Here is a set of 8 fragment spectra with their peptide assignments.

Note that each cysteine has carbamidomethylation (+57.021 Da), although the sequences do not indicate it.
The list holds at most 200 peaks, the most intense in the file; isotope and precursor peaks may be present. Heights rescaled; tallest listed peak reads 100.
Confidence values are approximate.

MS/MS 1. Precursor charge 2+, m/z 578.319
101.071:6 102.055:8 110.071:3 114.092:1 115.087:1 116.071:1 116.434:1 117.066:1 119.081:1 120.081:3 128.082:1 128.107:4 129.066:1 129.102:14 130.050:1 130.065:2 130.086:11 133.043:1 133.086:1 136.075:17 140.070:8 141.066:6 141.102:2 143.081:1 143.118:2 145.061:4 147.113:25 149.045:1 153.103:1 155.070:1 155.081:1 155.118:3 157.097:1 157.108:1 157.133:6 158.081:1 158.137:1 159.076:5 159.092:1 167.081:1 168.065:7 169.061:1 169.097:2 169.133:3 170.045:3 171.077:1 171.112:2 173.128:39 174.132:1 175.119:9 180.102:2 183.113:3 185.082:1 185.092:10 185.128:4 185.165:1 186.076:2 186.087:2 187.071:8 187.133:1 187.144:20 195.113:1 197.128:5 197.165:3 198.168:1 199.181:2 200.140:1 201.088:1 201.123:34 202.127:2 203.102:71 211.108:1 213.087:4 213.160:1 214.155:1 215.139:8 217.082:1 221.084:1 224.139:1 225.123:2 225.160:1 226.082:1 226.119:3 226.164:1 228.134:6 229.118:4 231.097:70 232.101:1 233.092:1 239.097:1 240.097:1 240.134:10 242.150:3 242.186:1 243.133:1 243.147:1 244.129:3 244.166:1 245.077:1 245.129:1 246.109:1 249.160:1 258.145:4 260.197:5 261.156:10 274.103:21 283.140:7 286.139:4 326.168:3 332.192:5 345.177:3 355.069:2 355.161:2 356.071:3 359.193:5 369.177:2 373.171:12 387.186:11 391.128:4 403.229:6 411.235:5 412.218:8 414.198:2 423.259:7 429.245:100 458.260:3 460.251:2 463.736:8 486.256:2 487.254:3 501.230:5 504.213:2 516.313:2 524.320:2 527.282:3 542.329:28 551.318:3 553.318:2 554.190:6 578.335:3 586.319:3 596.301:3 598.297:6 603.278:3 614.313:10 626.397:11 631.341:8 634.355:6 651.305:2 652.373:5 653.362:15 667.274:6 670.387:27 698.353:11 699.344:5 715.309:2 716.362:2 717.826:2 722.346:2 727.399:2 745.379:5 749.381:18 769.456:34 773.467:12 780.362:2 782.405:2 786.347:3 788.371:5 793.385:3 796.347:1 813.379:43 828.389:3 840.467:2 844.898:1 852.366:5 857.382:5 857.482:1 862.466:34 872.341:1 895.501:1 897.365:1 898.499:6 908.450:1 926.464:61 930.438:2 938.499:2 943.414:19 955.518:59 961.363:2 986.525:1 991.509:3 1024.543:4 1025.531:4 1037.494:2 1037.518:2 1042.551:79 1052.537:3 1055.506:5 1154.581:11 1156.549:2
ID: ISGEVQLPANK
Posterior probability: 0.99
PTMs: none
Formula: C50H86N14O17
Calculated mass: 1154.6295 Da
Matched intensity: 48%
Order not shown by the fragments: none
Peak assignments: 147.113 -> y1 +K; 261.156 -> y2 +N; 332.192 -> y3 +A; 429.245 -> y4 +P; 542.329 -> y5 +L; 670.387 -> y6 +Q; 769.456 -> y7 +V; 898.499 -> y8 +E; 955.518 -> y9 +G; 1042.551 -> y10 +S; 201.123 -> b2 +IS; 258.145 -> b3 +G; 387.186 -> b4 +E; 486.256 -> b5 +V; 614.313 -> b6 +Q; 727.399 -> b7 +L; 129.102 -> y1-18; 130.086 -> y1-17; 243.147 -> y2-18; 244.129 -> y2-17; 411.235 -> y4-18; 412.218 -> y4-17; 653.362 -> y6-17; 938.499 -> y9-17; 1024.543 -> y10-18; 1025.531 -> y10-17; 183.113 -> b2-18; 240.134 -> b3-18; 369.177 -> b4-18; 596.301 -> b6-18; 173.128 -> a2; 359.193 -> a4; 458.260 -> a5; 586.319 -> a6; 117.066 -> internal-SG-28; 141.102 -> internal-PA-28; 145.061 -> internal-SG; 159.076 -> internal-GE-28; 169.061 -> internal-GE-18; 169.097 -> internal-PA; 186.087 -> internal-AN; 187.071 -> internal-GE; 200.140 -> internal-VQ-28; 211.108 -> internal-EV-18; 214.155 -> internal-QL-28; 228.134 -> internal-VQ; 229.118 -> internal-EV; 242.150 -> internal-QL; 274.103 -> internal-SGE; 283.140 -> internal-PAN; 286.139 -> internal-GEV; 373.171 -> internal-SGEV; 414.198 -> internal-GEVQ; 101.071 -> imm Q; 102.055 -> imm E; 174.132 -> a2 M+1; 202.127 -> b2 M+1

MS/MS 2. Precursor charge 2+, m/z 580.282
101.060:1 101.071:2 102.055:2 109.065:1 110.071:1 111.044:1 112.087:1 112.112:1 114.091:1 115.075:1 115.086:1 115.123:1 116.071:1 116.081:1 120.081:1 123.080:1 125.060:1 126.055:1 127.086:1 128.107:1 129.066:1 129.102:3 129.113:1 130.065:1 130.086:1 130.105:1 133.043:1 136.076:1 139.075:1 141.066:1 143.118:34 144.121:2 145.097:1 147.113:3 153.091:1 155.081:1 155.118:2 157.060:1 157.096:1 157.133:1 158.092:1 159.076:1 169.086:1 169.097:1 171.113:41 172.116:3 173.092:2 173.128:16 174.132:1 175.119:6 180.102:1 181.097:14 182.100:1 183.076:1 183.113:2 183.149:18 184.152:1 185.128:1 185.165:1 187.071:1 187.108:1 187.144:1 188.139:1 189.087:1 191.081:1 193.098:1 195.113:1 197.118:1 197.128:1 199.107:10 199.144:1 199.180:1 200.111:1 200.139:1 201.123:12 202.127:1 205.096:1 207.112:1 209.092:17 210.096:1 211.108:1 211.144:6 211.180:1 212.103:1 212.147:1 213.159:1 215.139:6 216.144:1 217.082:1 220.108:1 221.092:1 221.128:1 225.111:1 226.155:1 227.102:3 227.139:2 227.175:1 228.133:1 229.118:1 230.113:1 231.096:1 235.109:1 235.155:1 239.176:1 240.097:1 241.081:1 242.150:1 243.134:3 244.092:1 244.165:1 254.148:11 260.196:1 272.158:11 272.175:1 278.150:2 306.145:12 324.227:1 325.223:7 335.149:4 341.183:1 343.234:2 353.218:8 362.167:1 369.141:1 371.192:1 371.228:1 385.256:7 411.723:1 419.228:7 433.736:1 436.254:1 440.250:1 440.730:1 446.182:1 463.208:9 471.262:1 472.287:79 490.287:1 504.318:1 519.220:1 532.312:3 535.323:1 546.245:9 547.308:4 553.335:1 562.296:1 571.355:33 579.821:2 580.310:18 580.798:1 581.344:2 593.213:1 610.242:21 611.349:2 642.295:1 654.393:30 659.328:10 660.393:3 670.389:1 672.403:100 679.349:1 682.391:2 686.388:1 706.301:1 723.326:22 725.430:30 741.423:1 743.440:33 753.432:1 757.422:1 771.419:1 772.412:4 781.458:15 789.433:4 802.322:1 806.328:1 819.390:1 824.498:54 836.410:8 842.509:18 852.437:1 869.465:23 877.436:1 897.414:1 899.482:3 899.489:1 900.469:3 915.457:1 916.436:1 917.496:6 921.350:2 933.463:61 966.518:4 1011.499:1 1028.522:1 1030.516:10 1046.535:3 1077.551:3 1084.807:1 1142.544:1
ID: EPPLLM(ox)QCR
Posterior probability: 0.99
PTMs: oxidation on M6
Formula: C48H82N14O15S2
Calculated mass: 1158.5526 Da
Matched intensity: 26%
Order not shown by the fragments: none
Peak assignments: 175.119 -> y1 +R; 335.149 -> y2 +C; 463.208 -> y3 +Q; 610.242 -> y4 +M(ox); 723.326 -> y5 +L; 362.167 -> y5^2; 836.410 -> y6 +L; 933.463 -> y7 +P; 1030.516 -> y8 +P; 227.102 -> b2 +EP; 158.092 -> y1-17; 446.182 -> y3-17; 546.245 -> y4-64; 593.213 -> y4-17; 659.328 -> y5-64; 706.301 -> y5-17; 772.412 -> y6-64; 819.390 -> y6-17; 869.465 -> y7-64; 916.436 -> y7-17; 966.518 -> y8-64; 209.092 -> b2-18; 306.145 -> b3-18; 419.228 -> b4-18; 532.312 -> b5-18; 679.349 -> b6-18; 102.055 -> a1; 199.107 -> a2; 324.227 -> internal-PLL; 471.262 -> internal-PLLM(ox); 101.071 -> imm Q; 112.087 -> imm R-17; 129.113 -> imm R; 133.043 -> imm C(cam); 200.111 -> a2 M+1; 210.096 -> b2-18 M+1

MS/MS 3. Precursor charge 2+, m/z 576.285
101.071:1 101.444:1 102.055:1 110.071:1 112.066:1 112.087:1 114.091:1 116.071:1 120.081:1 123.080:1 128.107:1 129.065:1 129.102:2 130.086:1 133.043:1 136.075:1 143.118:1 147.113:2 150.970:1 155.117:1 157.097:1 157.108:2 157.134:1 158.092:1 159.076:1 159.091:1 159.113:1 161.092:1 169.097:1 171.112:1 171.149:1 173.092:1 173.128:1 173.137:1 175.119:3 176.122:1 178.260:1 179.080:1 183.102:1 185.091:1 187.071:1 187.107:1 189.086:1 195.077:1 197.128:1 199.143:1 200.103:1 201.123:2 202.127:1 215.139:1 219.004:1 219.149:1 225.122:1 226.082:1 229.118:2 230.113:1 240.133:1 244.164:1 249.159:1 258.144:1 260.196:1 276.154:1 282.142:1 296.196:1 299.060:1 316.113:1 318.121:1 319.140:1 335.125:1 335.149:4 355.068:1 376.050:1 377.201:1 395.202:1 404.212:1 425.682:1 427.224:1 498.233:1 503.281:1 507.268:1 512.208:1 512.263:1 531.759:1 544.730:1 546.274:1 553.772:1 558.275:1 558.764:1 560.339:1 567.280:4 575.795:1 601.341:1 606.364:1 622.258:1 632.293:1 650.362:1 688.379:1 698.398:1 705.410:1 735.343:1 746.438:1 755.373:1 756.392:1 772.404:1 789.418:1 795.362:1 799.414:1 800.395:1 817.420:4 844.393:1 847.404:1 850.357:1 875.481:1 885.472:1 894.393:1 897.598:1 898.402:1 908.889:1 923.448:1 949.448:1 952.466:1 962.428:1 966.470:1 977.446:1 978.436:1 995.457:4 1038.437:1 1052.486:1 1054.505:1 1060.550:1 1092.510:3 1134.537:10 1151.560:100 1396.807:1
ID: RPYLASECR
Posterior probability: 0.90
PTMs: only the fixed ones
Formula: C48H78N16O15S
Calculated mass: 1150.5553 Da
Matched intensity: 69%
Order not shown by the fragments: none
Peak assignments: 175.119 -> y1 +R; 335.149 -> y2 +C; 622.258 -> y5 +ASE; 735.343 -> y6 +L; 898.402 -> y7 +Y; 995.457 -> y8 +P; 498.233 -> y8^2; 601.341 -> b5; 688.379 -> b6 +S; 817.420 -> b7 +E; 977.446 -> b8 +C; 157.108 -> y1-18; 158.092 -> y1-17; 318.121 -> y2-17; 978.436 -> y8-17; 799.414 -> b7-18; 800.395 -> b7-17; 567.280 -> p-18^2; 1151.560 -> p; 102.055 -> imm E; 112.087 -> imm R-17; 133.043 -> imm C(cam); 136.075 -> imm Y; 176.122 -> y1 M+1

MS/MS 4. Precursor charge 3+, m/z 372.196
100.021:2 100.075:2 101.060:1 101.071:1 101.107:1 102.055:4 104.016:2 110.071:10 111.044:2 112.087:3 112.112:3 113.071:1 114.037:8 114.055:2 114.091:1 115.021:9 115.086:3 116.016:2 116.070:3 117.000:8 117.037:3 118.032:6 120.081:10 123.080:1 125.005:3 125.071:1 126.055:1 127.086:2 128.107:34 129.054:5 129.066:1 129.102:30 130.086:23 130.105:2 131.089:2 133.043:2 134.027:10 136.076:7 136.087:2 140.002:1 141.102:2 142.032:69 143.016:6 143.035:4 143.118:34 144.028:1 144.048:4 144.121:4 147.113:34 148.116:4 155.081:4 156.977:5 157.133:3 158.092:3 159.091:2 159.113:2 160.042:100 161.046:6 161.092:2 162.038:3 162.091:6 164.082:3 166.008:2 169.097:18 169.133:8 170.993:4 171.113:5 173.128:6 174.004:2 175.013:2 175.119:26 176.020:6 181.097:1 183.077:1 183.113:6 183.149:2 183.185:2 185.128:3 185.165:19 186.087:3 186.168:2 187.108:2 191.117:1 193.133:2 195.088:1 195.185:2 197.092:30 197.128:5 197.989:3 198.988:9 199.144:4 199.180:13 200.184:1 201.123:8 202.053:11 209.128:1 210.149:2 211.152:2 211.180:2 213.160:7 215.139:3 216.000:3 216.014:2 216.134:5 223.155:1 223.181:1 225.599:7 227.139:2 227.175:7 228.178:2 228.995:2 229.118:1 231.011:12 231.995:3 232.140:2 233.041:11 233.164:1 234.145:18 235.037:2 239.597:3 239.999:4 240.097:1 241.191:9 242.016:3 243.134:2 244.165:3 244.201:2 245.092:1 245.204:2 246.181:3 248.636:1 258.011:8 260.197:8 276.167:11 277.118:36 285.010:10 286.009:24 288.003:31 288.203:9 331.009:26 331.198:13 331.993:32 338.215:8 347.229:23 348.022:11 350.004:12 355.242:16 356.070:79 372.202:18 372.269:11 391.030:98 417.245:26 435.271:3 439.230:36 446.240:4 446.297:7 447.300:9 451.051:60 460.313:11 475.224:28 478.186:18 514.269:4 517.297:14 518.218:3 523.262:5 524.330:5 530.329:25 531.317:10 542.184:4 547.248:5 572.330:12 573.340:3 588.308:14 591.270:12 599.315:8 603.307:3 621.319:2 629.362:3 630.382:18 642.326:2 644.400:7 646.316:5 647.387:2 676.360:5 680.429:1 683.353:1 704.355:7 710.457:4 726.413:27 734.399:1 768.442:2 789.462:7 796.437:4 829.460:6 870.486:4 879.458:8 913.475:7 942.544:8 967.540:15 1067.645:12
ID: M(ox)PCHLILSK
Posterior probability: 0.90
PTMs: oxidation on M1
Formula: C48H83N13O13S2
Calculated mass: 1113.5675 Da
Matched intensity: 13%
Order not shown by the fragments: none
Peak assignments: 147.113 -> y1 +K; 234.145 -> y2 +S; 347.229 -> y3 +L; 460.313 -> y4 +I; 710.457 -> y6 +HL; 870.486 -> y7 +C; 967.540 -> y8 +P; 245.092 -> b2 +M(ox)P; 542.184 -> b4 +CH; 129.102 -> y1-18; 130.086 -> y1-17; 216.134 -> y2-18; 181.097 -> b2-64; 478.186 -> b4-64; 591.270 -> b5-64; 704.355 -> b6-64; 101.107 -> imm K; 110.071 -> imm H; 133.043 -> imm C(cam); 130.105 -> y1-18 M+1; 131.089 -> y1-17 M+1; 148.116 -> y1 M+1

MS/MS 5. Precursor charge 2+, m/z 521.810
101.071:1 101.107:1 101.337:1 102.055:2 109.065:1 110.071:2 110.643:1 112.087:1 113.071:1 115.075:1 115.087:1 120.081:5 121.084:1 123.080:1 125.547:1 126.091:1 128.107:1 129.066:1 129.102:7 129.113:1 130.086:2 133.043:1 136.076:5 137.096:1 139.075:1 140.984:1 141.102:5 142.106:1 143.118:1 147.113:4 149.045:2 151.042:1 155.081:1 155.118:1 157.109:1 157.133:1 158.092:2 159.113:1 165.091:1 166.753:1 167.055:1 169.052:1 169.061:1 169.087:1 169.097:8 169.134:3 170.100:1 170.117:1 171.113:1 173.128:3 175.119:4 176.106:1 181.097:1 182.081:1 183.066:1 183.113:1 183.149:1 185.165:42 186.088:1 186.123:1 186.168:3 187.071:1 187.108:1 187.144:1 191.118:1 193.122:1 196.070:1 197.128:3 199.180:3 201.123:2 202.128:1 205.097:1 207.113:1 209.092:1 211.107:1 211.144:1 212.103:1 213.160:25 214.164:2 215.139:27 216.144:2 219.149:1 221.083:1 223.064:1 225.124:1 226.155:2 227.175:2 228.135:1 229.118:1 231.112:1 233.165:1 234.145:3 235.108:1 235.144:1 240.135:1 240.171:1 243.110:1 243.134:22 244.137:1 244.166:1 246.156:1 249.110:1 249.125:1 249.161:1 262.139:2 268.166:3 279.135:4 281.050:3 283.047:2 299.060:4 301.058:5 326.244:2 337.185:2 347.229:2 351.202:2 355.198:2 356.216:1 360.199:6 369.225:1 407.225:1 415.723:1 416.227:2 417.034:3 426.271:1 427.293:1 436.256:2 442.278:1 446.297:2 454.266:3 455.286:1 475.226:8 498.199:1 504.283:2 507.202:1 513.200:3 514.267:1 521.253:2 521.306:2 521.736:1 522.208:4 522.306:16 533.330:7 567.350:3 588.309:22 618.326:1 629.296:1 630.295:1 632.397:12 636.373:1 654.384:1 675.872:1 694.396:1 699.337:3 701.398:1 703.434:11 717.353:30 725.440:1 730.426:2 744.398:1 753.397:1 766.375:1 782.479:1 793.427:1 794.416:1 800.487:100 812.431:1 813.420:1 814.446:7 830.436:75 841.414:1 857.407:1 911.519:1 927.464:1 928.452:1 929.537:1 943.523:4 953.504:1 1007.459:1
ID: IEPAVSVLSK
Posterior probability: 0.99
PTMs: none
Formula: C47H83N11O15
Calculated mass: 1041.6070 Da
Matched intensity: 35%
Order not shown by the fragments: none
Peak assignments: 147.113 -> y1 +K; 234.145 -> y2 +S; 347.229 -> y3 +L; 446.297 -> y4 +V; 533.330 -> y5 +S; 632.397 -> y6 +V; 703.434 -> y7 +A; 800.487 -> y8 +P; 929.537 -> y9 +E; 243.134 -> b2 +IE; 129.102 -> y1-18; 130.086 -> y1-17; 782.479 -> y8-18; 911.519 -> y9-18; 225.124 -> b2-18; 215.139 -> a2; 268.166 -> internal-PAV; 355.198 -> internal-PAVS; 454.266 -> internal-PAVSV; 567.350 -> internal-PAVSVL; 101.107 -> imm K; 102.055 -> imm E; 216.144 -> a2 M+1; 244.137 -> b2 M+1

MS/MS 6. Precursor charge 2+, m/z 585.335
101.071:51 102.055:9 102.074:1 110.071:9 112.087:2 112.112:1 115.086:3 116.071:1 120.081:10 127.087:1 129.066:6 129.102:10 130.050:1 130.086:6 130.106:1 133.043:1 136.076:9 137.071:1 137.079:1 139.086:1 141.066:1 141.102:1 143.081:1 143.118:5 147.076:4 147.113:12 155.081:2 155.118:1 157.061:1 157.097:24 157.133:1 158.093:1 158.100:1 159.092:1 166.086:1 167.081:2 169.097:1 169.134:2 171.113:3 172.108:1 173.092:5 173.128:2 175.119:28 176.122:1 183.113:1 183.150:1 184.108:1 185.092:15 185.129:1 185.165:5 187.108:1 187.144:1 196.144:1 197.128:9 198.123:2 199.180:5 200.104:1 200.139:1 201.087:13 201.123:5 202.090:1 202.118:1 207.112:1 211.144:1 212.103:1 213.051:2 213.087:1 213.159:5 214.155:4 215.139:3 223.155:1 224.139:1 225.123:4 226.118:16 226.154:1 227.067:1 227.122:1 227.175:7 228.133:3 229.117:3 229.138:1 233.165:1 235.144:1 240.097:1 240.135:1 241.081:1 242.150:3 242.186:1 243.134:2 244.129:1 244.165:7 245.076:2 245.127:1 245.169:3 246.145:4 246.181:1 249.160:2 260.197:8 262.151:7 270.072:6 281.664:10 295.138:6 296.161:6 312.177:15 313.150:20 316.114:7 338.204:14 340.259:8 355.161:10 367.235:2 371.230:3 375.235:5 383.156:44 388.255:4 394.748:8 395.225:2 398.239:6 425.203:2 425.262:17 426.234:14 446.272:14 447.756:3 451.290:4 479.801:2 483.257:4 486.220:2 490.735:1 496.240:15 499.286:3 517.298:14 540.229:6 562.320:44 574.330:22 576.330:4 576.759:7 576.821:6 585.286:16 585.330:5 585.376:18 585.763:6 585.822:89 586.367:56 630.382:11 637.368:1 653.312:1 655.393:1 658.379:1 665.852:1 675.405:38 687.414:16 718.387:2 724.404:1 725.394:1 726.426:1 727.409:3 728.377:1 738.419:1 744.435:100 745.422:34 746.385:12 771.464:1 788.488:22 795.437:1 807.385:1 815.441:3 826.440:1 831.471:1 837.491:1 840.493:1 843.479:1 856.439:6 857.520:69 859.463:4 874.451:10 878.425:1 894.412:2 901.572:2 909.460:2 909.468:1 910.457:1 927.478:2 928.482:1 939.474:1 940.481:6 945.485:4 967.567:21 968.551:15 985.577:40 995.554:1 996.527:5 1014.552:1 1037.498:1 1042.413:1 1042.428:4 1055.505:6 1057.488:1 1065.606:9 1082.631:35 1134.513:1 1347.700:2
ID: SPQLGLQALSR
Posterior probability: 0.99
PTMs: none
Formula: C50H88N16O16
Calculated mass: 1168.6564 Da
Matched intensity: 41%
Order not shown by the fragments: none
Peak assignments: 175.119 -> y1 +R; 262.151 -> y2 +S; 375.235 -> y3 +L; 446.272 -> y4 +A; 574.330 -> y5 +Q; 687.414 -> y6 +L; 744.435 -> y7 +G; 857.520 -> y8 +L; 985.577 -> y9 +Q; 1082.631 -> y10 +P; 185.092 -> b2 +SP; 313.150 -> b3 +Q; 426.234 -> b4 +L; 483.257 -> b5 +G; 724.404 -> b7 +LQ; 795.437 -> b8 +A; 995.554 -> b10 +LS; 158.093 -> y1-17; 245.127 -> y2-17; 726.426 -> y7-18; 727.409 -> y7-17; 840.493 -> y8-17; 967.567 -> y9-18; 968.551 -> y9-17; 1065.606 -> y10-17; 167.081 -> b2-18; 295.138 -> b3-18; 157.097 -> a2; 398.239 -> a4; 576.330 -> p-18^2; 576.821 -> p-17^2; 143.118 -> internal-LG-28; 157.133 -> internal-AL-28; 171.113 -> internal-LG; 172.108 -> internal-QA-28; 173.128 -> internal-LS-28; 183.113 -> internal-LS-18; 185.129 -> internal-AL; 198.123 -> internal-PQ-28; 200.104 -> internal-QA; 201.123 -> internal-LS; 214.155 -> internal-QL-28; 226.118 -> internal-PQ; 242.150 -> internal-QL; 637.368 -> internal-PQLGLQ; 101.071 -> imm Q; 112.087 -> imm R-17; 102.074 -> imm Q M+1; 158.100 -> a2 M+1; 176.122 -> y1 M+1; 227.122 -> internal-PQ M+1

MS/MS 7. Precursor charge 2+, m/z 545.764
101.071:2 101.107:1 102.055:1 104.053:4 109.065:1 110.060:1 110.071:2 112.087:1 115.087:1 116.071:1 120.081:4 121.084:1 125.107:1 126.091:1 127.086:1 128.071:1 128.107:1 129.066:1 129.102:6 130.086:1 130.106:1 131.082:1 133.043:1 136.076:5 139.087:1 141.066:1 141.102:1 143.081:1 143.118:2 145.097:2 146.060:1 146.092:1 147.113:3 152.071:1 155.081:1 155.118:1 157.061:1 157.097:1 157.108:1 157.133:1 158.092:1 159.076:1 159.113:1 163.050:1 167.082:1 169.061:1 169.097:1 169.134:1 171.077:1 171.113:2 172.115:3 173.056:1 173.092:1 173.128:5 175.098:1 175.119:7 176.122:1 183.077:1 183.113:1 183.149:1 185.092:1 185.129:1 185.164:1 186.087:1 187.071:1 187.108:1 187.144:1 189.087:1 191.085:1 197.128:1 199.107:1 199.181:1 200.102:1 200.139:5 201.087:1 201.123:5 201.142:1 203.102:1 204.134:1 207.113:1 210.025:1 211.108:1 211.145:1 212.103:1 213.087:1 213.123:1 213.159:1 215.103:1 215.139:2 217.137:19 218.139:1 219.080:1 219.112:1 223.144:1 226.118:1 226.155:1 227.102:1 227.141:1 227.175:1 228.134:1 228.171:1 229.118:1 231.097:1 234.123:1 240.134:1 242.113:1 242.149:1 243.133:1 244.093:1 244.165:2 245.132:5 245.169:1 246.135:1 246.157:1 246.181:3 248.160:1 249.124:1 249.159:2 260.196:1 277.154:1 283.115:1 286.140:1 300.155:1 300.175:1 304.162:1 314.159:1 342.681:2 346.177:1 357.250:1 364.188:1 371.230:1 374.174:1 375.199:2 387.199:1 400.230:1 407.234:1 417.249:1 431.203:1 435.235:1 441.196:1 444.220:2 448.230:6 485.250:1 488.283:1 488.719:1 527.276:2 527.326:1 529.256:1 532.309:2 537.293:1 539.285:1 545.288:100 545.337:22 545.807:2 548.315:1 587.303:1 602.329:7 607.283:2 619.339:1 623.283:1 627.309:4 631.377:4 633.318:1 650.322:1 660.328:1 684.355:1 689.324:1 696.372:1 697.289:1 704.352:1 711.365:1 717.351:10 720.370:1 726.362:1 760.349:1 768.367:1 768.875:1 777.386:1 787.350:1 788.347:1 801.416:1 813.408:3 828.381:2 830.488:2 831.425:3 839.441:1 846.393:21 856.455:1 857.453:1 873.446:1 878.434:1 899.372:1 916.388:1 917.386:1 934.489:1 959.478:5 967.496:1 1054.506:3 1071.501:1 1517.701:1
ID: MLEGDGLAER
Posterior probability: 0.99
PTMs: none
Formula: C44H75N13O17S
Calculated mass: 1089.5125 Da
Matched intensity: 23%
Order not shown by the fragments: D5-G6
Peak assignments: 175.119 -> y1 +R; 304.162 -> y2 +E; 375.199 -> y3 +A; 488.283 -> y4 +L; 660.328 -> y6 +DG; 717.351 -> y7 +G; 846.393 -> y8 +E; 959.478 -> y9 +L; 245.132 -> b2 +ML; 374.174 -> b3 +E; 157.108 -> y1-18; 158.092 -> y1-17; 828.381 -> y8-18; 217.137 -> a2; 346.177 -> a3; 242.149 -> internal-GLA; 286.140 -> internal-DGL; 300.155 -> internal-LEG; 102.055 -> imm E; 104.053 -> imm M; 112.087 -> imm R-17; 176.122 -> y1 M+1; 218.139 -> a2 M+1; 246.135 -> b2 M+1

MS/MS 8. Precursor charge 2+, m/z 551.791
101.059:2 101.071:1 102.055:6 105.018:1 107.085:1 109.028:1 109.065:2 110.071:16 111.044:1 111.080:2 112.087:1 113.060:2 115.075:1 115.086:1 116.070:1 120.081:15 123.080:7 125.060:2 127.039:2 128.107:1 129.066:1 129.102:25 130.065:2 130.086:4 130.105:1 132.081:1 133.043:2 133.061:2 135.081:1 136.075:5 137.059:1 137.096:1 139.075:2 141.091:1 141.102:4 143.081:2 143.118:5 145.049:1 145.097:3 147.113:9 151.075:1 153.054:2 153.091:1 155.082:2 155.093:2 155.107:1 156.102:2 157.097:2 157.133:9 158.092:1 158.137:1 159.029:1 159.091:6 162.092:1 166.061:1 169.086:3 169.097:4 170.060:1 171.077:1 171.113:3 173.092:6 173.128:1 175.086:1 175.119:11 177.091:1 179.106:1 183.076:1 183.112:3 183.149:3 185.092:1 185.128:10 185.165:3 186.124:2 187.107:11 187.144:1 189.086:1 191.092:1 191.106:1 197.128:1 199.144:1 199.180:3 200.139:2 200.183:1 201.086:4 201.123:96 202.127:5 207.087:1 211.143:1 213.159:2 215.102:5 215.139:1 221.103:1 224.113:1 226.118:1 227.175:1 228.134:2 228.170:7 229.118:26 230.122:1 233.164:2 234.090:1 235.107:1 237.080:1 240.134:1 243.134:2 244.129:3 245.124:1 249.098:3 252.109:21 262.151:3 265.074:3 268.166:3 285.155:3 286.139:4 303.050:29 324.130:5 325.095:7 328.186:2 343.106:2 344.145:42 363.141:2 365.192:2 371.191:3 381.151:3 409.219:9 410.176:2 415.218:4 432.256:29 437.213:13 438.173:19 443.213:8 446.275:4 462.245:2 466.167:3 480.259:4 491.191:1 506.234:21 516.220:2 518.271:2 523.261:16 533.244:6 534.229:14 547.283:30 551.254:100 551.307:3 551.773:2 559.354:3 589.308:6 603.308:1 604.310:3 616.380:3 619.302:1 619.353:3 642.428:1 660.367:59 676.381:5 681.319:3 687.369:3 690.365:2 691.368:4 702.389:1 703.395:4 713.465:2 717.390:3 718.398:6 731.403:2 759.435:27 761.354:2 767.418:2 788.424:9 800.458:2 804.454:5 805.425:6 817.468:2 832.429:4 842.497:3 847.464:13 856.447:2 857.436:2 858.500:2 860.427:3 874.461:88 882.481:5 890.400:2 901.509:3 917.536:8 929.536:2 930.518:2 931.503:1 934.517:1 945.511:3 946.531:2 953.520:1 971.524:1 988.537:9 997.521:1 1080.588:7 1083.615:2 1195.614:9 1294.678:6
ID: DIDVLDGLSR
Posterior probability: 0.99
PTMs: none
Formula: C46H79N13O18
Calculated mass: 1101.5666 Da
Matched intensity: 39%
Order not shown by the fragments: D1-I2, G7-L8
Peak assignments: 175.119 -> y1 +R; 262.151 -> y2 +S; 432.256 -> y4 +GL; 547.283 -> y5 +D; 660.367 -> y6 +L; 759.435 -> y7 +V; 874.461 -> y8 +D; 229.118 -> b2 +DI; 344.145 -> b3 +D; 443.213 -> b4 +V; 158.092 -> y1-17; 245.124 -> y2-17; 856.447 -> y8-18; 857.436 -> y8-17; 201.123 -> a2; 415.218 -> a4; 143.118 -> internal-GL-28; 171.113 -> internal-GL; 185.165 -> internal-VL-28; 187.107 -> internal-DV-28; 213.159 -> internal-VL; 215.102 -> internal-DV; 286.139 -> internal-LDG; 328.186 -> internal-IDV; 112.087 -> imm R-17; 202.127 -> a2 M+1; 230.122 -> b2 M+1

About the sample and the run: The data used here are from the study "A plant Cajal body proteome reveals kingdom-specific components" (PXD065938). The sample material stems from Nicotiana benthamiana. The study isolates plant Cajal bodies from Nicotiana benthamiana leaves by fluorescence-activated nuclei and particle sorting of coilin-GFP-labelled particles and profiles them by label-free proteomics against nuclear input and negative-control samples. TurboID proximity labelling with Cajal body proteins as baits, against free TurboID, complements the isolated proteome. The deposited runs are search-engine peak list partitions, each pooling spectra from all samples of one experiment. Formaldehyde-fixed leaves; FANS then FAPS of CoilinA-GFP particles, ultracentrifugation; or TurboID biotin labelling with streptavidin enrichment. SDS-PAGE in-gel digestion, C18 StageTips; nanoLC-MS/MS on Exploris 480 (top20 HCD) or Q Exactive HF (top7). Digestion enzyme: trypsin. Note that fragments of known charge are reported as if singly charged.